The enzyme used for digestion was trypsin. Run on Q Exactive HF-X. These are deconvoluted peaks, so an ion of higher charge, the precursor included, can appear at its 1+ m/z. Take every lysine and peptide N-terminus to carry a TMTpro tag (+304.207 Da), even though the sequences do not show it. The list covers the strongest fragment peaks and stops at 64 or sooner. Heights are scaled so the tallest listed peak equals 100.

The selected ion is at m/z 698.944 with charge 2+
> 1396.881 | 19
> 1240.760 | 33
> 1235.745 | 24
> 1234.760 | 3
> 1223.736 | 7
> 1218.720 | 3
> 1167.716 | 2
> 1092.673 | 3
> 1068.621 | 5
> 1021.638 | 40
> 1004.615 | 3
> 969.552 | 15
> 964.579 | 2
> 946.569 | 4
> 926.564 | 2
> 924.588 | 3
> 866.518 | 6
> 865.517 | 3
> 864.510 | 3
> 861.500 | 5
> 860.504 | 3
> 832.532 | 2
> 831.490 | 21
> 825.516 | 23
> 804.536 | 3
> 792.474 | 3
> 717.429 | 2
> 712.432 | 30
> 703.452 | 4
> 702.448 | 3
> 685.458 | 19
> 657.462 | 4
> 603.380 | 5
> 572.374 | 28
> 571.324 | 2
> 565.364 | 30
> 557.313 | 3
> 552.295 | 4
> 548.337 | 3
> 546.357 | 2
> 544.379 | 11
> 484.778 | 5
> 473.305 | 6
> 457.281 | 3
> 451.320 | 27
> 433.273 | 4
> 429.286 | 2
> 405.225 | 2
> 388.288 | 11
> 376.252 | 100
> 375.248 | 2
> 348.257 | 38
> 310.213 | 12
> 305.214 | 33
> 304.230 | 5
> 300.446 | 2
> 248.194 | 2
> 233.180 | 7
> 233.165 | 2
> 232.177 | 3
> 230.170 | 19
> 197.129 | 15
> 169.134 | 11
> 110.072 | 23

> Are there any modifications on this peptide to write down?
No, there is none to report.

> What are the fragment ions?
| m/z | ion |
|---|---|
| 376.25 | b1 |
| 1021.64 | y6 |
| 348.26 | a1 |
| 305.21 | cleaved tag |
| 565.36 | y2 |
| 712.43 | y3 |
| 572.37 | b3 |
| 451.32 | y1 |
| 825.52 | y4 |
| 1396.88 | prec |
| 685.46 | b4 |
| 197.13 | int PV |
| 310.21 | int PVL |
| 169.13 | int PV-28 |
| 544.38 | a3 |
| 473.31 | b2 |
| 946.57 | b6 |
| 657.46 | a4 |
| 457.28 | int PVLF |
| 804.54 | a5 |
| 548.34 | y2-17 |
| 1004.62 | y6-17 |
| 924.59 | y5 |
| 832.53 | b5 |
| 571.32 | int PVLFN |

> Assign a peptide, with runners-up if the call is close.
APVLFNK
Posterior probability: 99%

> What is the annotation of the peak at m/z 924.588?
Ion y5 is the peak at m/z 924.588: the last 5 residues (VLFNK), charge 1+.

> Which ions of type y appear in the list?
y1, y2, y3, y4, y5 and y6.

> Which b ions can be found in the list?
b1, b2, b3, b4, b5 and b6.

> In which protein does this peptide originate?
NAD(P) transhydrogenase, mitochondrial (NNT, Q13423), residues 325 to 331.